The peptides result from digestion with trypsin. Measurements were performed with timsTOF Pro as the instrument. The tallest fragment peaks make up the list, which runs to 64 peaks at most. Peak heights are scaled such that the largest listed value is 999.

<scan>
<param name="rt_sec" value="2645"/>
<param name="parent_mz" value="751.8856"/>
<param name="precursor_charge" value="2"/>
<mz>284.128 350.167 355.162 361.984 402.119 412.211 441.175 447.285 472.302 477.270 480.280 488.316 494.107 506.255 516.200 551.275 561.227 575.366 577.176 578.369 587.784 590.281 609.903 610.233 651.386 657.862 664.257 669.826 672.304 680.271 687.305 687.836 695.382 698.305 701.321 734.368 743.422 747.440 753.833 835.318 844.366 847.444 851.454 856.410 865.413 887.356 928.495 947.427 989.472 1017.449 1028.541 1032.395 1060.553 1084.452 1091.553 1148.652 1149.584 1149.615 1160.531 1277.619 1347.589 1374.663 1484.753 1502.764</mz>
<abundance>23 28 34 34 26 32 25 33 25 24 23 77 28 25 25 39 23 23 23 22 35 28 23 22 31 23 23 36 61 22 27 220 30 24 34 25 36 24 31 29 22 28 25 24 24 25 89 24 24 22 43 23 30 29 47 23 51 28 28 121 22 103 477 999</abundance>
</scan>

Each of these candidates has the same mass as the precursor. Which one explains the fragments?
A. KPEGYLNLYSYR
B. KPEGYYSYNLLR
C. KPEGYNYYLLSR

C, i.e. KPEGYNYYLLSR. Number of matched b and y ions: 6 for A, 6 for B and 8 for C.

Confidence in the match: 0.99
Fragment assignments: p at 1502.764, y11 2+ at 687.836, y10 at 1277.619, y11 at 1374.663, y7 at 928.495, y4 at 488.316, b6-NH3 at 672.304, y8 at 1091.553, b4 at 412.211, y5 at 651.386, internal YNY at 441.175, internal YLLS at 477.270, internal PEGYN at 561.227